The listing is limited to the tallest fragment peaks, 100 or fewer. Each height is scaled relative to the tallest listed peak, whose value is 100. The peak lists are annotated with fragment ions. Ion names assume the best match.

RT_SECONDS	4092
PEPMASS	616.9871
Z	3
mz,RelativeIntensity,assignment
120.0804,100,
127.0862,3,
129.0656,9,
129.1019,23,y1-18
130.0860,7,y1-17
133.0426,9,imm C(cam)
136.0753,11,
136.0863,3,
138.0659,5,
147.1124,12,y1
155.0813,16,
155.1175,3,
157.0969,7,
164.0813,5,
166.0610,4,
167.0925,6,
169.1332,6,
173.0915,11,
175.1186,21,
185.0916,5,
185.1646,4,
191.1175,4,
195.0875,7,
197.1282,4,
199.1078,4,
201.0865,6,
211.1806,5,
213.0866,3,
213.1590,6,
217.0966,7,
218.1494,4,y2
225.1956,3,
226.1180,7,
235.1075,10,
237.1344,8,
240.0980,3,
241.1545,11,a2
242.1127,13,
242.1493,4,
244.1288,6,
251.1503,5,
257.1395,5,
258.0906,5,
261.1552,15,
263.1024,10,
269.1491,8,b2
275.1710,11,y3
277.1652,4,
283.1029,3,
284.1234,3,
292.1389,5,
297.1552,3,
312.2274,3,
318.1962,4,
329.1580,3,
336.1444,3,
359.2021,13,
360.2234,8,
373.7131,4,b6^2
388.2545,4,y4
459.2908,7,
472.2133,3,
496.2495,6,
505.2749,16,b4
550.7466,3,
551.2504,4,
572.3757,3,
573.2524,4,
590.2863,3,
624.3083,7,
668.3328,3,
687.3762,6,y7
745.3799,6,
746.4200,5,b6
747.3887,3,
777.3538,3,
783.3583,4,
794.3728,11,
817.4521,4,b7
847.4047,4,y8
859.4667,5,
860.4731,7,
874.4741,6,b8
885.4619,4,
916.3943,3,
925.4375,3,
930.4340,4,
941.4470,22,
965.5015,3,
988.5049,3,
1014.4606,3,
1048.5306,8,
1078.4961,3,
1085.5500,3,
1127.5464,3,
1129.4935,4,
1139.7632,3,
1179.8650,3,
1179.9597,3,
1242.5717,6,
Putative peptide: (+26.02)-EIVHIQAGQC(+57.02)GNQIGAK (very low) or (+26.02)-EIVHLQAGQC(+57.02)GNQIGAK (very low)
The sequence fits with Ile and with Leu.
Measured neutral mass: 1847.939 Da

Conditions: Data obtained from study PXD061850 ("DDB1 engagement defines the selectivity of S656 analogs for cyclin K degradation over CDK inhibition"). This sample is of Homo sapiens origin. Sample details: strain: OCI-AML5; material: cells. The digestion used trypsin. Spectra from Q Exactive HF, fragmentation method HCD.